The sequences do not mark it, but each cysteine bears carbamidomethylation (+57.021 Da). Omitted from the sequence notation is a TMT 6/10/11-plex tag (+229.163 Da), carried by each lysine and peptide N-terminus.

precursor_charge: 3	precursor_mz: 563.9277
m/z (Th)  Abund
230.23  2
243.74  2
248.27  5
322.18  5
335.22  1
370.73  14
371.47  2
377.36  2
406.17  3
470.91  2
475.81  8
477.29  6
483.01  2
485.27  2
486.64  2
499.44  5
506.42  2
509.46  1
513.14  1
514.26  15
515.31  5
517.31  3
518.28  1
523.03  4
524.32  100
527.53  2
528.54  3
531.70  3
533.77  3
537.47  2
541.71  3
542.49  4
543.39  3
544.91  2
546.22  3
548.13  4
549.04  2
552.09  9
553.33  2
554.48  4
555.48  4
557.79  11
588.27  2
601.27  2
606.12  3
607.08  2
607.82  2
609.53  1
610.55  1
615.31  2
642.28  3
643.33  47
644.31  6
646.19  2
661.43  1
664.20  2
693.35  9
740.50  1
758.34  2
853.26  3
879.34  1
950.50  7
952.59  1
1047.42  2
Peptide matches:
  FHEPPCSEAACR: 99%
Modified residues: only the fixed ones; Chemical formula: C68[13C]4H109N20[15N]O22S2; Monoisotopic mass: 1688.7602 Da; Mass error: +0.6 ppm; Matched intensity: 69%; Cleavages seen: 8 of 11; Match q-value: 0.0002; From protein: Ion-transporting P-type ATPase (PAPYR_2775, A0ABQ8UP26); Species: Paratrimastix pyriformis; Order taken from the database: F1-H2, A10-R12
Matched peaks: b_3^2 at 322.18; b_4^2 at 370.73; y_3 at 406.17; y_8^2 at 475.81; y_4 at 477.29; b_6^2 at 499.44; b_2 at 514.26; b_2+i at 515.31; y_9^2 at 524.32; precursor-H2O^3 at 557.79; y_5 at 606.12; b_3 at 643.33; b_3+i at 644.31; y_6 at 693.35; y_7 at 853.26; y_8 at 950.50; y_9 at 1047.42

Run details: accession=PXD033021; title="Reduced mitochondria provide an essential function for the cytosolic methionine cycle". The sample comes from Paratrimastix pyriformis. Sample details: material: cells; tmt channels: differential centrifugation subcellular fractions (LOPIT). Digestion enzyme: trypsin. Spectra were recorded on Orbitrap Fusion using CID fragmentation. Fragment tolerance: 0.5 m/z.